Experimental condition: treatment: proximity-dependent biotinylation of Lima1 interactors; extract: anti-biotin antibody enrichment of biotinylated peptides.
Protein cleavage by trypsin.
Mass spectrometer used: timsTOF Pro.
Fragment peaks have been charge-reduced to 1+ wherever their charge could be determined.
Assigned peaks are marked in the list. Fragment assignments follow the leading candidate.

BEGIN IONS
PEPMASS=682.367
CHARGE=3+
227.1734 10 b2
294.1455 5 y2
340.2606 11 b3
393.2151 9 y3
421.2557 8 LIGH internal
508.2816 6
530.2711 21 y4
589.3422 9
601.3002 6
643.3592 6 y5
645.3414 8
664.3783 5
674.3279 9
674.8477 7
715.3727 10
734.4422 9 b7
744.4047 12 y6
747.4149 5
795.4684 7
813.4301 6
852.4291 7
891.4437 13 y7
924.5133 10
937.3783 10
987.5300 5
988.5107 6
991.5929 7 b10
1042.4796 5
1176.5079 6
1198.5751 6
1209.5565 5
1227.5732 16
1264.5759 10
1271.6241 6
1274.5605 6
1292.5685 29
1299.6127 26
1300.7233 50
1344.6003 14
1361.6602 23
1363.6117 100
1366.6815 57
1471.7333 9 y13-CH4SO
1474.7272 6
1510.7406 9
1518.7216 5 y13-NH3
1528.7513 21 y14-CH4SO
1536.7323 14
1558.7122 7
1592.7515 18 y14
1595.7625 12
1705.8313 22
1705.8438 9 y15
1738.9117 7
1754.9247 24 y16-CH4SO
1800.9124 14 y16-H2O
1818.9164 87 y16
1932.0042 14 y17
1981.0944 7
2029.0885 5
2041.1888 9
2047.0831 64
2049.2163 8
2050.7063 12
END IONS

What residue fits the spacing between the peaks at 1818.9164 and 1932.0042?
The two peaks differ by 113.0878; this matches leucine or isoleucine (L/I), residue mass 113.0841.

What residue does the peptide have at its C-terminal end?
K, lysine.

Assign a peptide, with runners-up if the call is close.
LILIGHSVGTYM[Oxidation]TLHVM[Oxidation]K
Reliability: firm
Close rivals: n/a